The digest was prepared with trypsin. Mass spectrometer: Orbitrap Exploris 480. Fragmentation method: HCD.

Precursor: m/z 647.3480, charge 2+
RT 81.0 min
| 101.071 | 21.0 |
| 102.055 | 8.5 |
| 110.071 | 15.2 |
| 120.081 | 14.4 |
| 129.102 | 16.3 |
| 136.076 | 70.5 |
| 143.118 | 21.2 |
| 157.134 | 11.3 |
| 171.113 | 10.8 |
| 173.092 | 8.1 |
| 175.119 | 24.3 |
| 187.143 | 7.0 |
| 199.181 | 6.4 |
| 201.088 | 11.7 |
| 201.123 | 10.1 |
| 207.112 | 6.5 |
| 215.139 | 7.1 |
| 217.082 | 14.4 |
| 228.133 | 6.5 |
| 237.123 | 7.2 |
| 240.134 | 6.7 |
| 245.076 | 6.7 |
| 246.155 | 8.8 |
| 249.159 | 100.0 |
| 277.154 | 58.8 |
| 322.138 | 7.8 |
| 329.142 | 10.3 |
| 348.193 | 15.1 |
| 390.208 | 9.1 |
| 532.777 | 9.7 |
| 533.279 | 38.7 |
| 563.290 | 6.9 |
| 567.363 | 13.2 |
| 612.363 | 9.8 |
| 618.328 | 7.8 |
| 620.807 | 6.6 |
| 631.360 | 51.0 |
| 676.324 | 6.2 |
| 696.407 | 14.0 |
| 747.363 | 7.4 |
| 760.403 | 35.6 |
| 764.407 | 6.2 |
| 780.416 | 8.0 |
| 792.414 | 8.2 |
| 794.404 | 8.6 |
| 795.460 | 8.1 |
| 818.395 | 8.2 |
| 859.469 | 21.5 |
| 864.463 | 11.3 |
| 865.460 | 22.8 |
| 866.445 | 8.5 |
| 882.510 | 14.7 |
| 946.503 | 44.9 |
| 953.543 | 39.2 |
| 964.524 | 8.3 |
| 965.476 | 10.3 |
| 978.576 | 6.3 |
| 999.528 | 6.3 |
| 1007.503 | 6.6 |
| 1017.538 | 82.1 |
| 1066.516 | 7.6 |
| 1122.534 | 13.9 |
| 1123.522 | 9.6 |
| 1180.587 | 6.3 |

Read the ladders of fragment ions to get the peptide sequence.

The neutral mass is 1292.681 Da for the 2+ precursor at m/z 647.3480.

y series, read from the C-terminus, beginning at water plus a proton (19.018):
y1 175.119: +156.101 = R
y ion 631.360: +456.241 = a gap, not read here
y ion 760.403: +129.043 = E
y ion 859.469: +99.066 = V
y ion 946.503: +87.034 = S
y ion 1017.538: +71.035 = A
y ion 1180.587: +163.049 = Y
What remains between the final y ion and the whole peptide (MH+)? 113.10 = L/I

The b series goes from the N-terminus, and its starting value is a proton (1.007):
b2 277.154: +276.147 = possibly L/I + Y (order not shown)
b3 348.193: +71.039 = A

From these steps alone: LYASVE[456.241]R. Any L could be I.

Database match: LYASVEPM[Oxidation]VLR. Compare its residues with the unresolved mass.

PM[Oxidation]VL weighs 456.241, for the gap of 456.241.
Whole peptide: calculated 1292.680 Da, measured 1292.681.

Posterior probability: 99%
Marked peaks:
  175.119 y1
  631.360 y5
  760.403 y6
  859.469 y7
  946.503 y8
  1017.538 y9
  1180.587 y10
  277.154 b2
  348.193 b3
  567.363 y5-CH4SO
  696.407 y6-CH4SO
  953.543 y9-CH4SO
  999.528 y9-H2O
  249.159 a2
  322.138 internal YAS
  102.055 imm(E)
  136.076 imm(Y)